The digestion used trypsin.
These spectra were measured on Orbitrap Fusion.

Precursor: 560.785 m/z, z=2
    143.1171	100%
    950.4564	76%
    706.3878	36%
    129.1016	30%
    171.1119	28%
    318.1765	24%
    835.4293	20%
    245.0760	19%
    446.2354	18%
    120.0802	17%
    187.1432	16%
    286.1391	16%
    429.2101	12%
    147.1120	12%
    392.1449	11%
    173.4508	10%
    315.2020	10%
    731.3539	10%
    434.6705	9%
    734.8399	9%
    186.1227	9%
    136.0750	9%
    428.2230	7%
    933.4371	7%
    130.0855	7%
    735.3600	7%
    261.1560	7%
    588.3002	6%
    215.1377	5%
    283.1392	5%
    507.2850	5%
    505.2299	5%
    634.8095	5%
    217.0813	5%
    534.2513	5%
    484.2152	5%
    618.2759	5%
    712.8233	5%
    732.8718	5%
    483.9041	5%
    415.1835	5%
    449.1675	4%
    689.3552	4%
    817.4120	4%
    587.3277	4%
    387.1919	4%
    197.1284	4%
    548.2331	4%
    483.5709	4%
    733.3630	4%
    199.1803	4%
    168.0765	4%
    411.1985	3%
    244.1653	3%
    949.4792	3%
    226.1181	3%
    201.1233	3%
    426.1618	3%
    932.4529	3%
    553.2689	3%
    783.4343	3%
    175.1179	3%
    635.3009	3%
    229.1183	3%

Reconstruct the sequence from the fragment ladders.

The precursor at m/z 560.785 with charge 2+ has a neutral mass of 1119.555 Da.

In the y series, reading runs from the C-terminus and begins at water plus a proton (19.018):
y1 147.1120: +128.0942 = K
y2 261.1560: +114.0440 = N
y3 318.1765: +57.0205 = G
y4 446.2354: +128.0589 = Q
y6 706.3878: +260.1524 = a gap that fits F + L/I (order open)
y7 835.4293: +129.0415 = E
y8 950.4564: +115.0271 = D
Intact peptide (MH+) less the final y ion: 170.11 = a gap that fits A + V, or G + L/I (order open)

The b ions, taken from the N-terminus, build up from a proton (1.007):
b2 171.1119: +170.1046 = a gap that fits A + V, or G + L/I (order open)
b3 286.1391: +115.0272 = D
b4 415.1835: +129.0444 = E

Reading, N- to C-terminus: [170.1046]DE[260.1524]QGNK (unresolved stretches are given as masses).

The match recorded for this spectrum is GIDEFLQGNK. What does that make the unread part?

170.1046 = GI (calculated 170.106)
260.1524 = FL (calculated 260.152)
The peptide's calculated mass is 1119.556 Da.

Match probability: 99%
Assignments: imm F = 120.0802; y1-H2O = 129.1016; y1-NH3 = 130.0855; a2 = 143.1171; y1 = 147.1120; b2 = 171.1119; int(ID-CO) = 201.1233; int(DE-CO) = 217.0813; int(ID) = 229.1183; int(DE) = 245.0760; y2 = 261.1560; b3 = 286.1391; y3 = 318.1765; int(DEF) = 392.1449; b4 = 415.1835; y4-H2O = 428.2230; y4-NH3 = 429.2101; y4 = 446.2354; int(IDEF) = 505.2299; y6-NH3 = 689.3552; y6 = 706.3878; y7-H2O = 817.4120; y7 = 835.4293; y8-H2O = 932.4529; y8-NH3 = 933.4371; y8 = 950.4564